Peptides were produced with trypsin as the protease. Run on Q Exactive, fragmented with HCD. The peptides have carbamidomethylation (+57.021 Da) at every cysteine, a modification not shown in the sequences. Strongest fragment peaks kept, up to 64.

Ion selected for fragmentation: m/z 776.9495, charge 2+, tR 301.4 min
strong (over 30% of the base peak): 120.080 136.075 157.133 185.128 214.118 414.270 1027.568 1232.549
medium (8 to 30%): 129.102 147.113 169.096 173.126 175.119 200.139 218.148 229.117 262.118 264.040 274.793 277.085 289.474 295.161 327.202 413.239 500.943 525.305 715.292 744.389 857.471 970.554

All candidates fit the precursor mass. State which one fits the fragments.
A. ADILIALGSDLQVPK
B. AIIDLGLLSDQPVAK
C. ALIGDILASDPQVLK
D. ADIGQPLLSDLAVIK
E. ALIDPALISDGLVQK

Candidate B.

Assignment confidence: 0.99
Explained peaks: 157.133 -> a2, 414.270 -> y4, 185.128 -> b2, 1027.568 -> y10, 413.239 -> b4, 525.305 -> y5-NH3, 744.389 -> y7, 129.102 -> y1-H2O, 857.471 -> y8, 147.113 -> y1, 970.554 -> y9, 229.117 -> internal ID, 218.148 -> y2, 200.139 -> y2-H2O